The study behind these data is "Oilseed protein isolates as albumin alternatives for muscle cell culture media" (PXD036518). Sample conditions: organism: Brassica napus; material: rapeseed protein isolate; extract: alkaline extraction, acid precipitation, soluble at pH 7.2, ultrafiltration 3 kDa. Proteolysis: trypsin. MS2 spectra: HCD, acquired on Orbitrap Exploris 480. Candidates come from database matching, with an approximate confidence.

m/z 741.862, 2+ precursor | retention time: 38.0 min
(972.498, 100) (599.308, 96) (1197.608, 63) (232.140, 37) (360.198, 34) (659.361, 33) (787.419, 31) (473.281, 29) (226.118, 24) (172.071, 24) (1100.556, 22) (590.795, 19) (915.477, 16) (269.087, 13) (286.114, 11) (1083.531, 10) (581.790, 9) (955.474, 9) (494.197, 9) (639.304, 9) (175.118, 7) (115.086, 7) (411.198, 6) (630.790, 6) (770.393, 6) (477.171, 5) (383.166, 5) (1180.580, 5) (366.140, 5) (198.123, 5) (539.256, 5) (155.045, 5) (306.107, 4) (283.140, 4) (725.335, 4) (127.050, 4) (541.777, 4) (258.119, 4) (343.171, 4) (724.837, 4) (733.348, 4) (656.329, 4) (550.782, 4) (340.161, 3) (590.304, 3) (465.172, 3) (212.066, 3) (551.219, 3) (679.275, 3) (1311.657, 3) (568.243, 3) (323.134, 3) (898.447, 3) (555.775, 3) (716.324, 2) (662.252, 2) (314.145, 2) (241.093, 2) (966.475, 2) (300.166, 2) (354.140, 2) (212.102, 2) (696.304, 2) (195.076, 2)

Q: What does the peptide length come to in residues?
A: Residues: 13.

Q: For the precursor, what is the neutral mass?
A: 1481.709 Da, from (m/z − 1.00728) × 2.

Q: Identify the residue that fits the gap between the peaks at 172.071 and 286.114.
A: Measured gap 114.043 versus residue mass 114.043: a match to asparagine (N).

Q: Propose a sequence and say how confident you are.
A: {"GNNPQGQQWLQGR": "secure"}

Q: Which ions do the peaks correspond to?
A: 972.498 y8; 599.308 y10^2; 1197.608 y10; 232.140 y2; 360.198 y3; 659.361 y5; 787.419 y6; 473.281 y4; 226.118 internal PQ; 172.071 b2; 1100.556 y9; 590.795 y10-17^2; 915.477 y7; 269.087 b3-17; 286.114 b3; 1083.531 y9-17; 955.474 y8-17; 494.197 b5-17; 175.118 y1; 411.198 internal PQGQ; 770.393 y6-17; 383.166 b4; 1180.580 y10-17; 366.140 b4-17; 198.123 internal PQ-28; 539.256 internal PQGQQ; 155.045 b2-17; 283.140 internal PQG; 725.335 internal PQGQQW; 258.119 a3; 343.171 y3-17; 733.348 precursor-17^2; 656.329 y11^2; 550.782 y9^2; 340.161 internal NPQ; 551.219 b6-17; 679.275 b7-17; 1311.657 y11; 568.243 b6; 898.447 y7-17; 314.145 internal QGQ; 212.102 internal NP; 696.304 b7

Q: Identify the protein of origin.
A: Cruciferin CRU4 (CRU4, P33522, Brassica napus), residues 195 to 207 (shared; other genes: 5).